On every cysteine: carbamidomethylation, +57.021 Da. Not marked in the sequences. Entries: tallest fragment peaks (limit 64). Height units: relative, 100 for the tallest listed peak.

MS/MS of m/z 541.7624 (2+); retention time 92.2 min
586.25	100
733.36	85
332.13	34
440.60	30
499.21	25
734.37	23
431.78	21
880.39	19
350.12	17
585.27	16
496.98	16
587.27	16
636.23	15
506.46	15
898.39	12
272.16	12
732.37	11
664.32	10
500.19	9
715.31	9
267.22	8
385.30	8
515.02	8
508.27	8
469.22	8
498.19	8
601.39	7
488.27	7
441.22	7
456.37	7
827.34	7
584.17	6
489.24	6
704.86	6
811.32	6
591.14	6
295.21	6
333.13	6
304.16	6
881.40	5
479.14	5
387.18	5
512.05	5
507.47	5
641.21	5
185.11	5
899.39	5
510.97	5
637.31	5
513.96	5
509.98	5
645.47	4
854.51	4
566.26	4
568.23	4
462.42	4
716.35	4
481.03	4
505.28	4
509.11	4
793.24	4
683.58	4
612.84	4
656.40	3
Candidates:
1) DSFFSNISR[+10.0083]: 0.99
Modifications: a heavy SILAC label on R9
Molecular formula: C41[13C]6H69N9[15N]4O16
Mass error: +3.2 ppm
Protein match: TBC1 domain family member 5 (TBC1D5, Q92609)
Location: 563-571
Taxon: Homo sapiens
Neutral mass: 1081.510 Da
Stretches of unproven order: D1-S2
Labelled peaks: 272.16 -> y(2); 332.13 -> b(3)-18; 350.12 -> b(3); 385.30 -> y(3); 431.78 -> y(7)-18^2+; 440.60 -> y(7)^2+; 469.22 -> a(4); 479.14 -> b(4)-18; 499.21 -> y(4); 500.19 -> y(4) iso1; 566.26 -> b(5)-18; 568.23 -> y(5)-18; 584.17 -> b(5); 586.25 -> y(5); 587.27 -> y(5) iso1; 715.31 -> y(6)-18; 733.36 -> y(6); 734.37 -> y(6) iso1; 793.24 -> b(7)-18; 811.32 -> b(7); 880.39 -> y(7); 898.39 -> b(8); 899.39 -> b(8) iso1

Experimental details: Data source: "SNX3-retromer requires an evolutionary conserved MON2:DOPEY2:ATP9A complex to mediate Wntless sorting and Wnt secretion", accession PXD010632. Derived from Homo sapiens. The sample: strain: RPE-1; material: cell lysate; extract: GFP nanotrap immunoprecipitation; silac channels: GFP (light), GFP-SNX3 (medium), GFP-SNX12 (heavy). The proteins were cleaved with trypsin. Precursors were fragmented using CID; instrument: LTQ Orbitrap Velos. Fragment tolerance: 0.5 m/z.